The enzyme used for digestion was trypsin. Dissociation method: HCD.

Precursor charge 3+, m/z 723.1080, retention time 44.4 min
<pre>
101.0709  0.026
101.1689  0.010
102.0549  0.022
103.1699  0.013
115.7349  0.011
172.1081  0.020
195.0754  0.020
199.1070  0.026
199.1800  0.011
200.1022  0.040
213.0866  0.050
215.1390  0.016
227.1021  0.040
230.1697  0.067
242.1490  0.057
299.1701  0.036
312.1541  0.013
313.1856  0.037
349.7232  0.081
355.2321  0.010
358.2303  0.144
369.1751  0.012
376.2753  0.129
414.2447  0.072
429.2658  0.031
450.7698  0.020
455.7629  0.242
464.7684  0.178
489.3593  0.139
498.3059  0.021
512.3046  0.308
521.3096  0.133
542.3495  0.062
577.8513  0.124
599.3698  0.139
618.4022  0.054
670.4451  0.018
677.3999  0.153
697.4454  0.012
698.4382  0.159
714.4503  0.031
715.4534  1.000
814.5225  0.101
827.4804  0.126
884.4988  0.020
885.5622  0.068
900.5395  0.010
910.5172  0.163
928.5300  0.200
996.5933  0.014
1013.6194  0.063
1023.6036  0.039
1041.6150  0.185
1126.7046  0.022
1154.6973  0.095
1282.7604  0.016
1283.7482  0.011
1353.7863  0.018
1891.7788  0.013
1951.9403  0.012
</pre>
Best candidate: (+229.16)-AGALGVETLIQAVPELK(+229.16)
Conf.: 90%
Modified residues: a TMT 6/10/11-plex tag on the N-terminus and a TMT 6/10/11-plex tag on K17
Formula: C93[13C]8H173N21[15N]2O28
Theoretical neutral mass: 2166.3030 Da
Share of listed intensity explained: 69%
Backbone bonds with an ion: 15 of 16
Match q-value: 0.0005
Measured neutral mass: 2166.302 Da
Fragment annotation:
101.0709: imm. Q
102.0549: imm. E
172.1081: QA-28 internal
199.1070: PE-28 internal
200.1022: QA internal
215.1390: TL internal
227.1021: PE internal
230.1697: tag ion
242.1490: IQ internal
299.1701: QAV internal
313.1856: IQA internal
355.2321: LIQ internal
358.2303: b2
376.2753: y1
429.2658: b3
489.3593: y2
498.3059: y7-18^2+
542.3495: b4
599.3698: b5
618.4022: y3
670.4451: a6
697.4454: y4-18
698.4382: b6
715.4534: y4
814.5225: y5
827.4804: b7
885.5622: y6
900.5395: a8
910.5172: b8-18
928.5300: b8
996.5933: y7-17
1013.6194: y7
1023.6036: b9-18
1041.6150: b9
1126.7046: y8
1154.6973: b10
1282.7604: b11
1353.7863: b12